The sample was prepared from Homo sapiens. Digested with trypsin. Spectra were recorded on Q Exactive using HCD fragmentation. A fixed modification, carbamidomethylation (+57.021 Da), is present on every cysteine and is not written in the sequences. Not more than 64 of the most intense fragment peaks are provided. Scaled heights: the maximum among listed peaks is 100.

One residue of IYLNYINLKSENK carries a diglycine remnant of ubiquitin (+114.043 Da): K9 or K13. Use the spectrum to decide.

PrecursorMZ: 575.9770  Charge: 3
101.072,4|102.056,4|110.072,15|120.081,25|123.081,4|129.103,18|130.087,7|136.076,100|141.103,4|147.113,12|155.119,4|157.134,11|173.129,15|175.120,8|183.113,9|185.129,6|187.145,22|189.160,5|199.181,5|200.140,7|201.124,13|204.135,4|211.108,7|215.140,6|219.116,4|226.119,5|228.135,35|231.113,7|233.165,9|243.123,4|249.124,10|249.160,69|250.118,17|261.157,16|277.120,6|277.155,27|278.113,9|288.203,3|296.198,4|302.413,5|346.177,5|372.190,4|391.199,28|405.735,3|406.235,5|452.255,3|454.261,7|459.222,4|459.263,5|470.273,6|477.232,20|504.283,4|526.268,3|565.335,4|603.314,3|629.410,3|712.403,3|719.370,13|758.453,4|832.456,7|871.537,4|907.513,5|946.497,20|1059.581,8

The modification is assigned to K9: IYLNYINLK(gg)SENK. Compatible with y1 at 147.113 and y4 at 477.232: K9. Not compatible: K13.

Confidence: very high
Peak identities: 147.113 [y1] | 261.157 [y2] | 477.232 [y4] | 719.370 [y5] | 832.456 [y6] | 946.497 [y7] | 1059.581 [y8] | 277.155 [b2] | 504.283 [b4] | 129.103 [y1-H2O] | 130.087 [y1-NH3] | 372.190 [y3-H2O] | 459.222 [y4-H2O] | 603.314 [y9-NH3^2+] | 249.160 [a2] | 200.140 [internal-LN-CO] | 228.135 [internal-LN] | 250.118 [internal-NY-CO] | 278.113 [internal-NY] | 391.199 [internal-YLN] | 470.273 [internal-NLK(gg)] | 102.056 [E immonium] | 136.076 [Y immonium]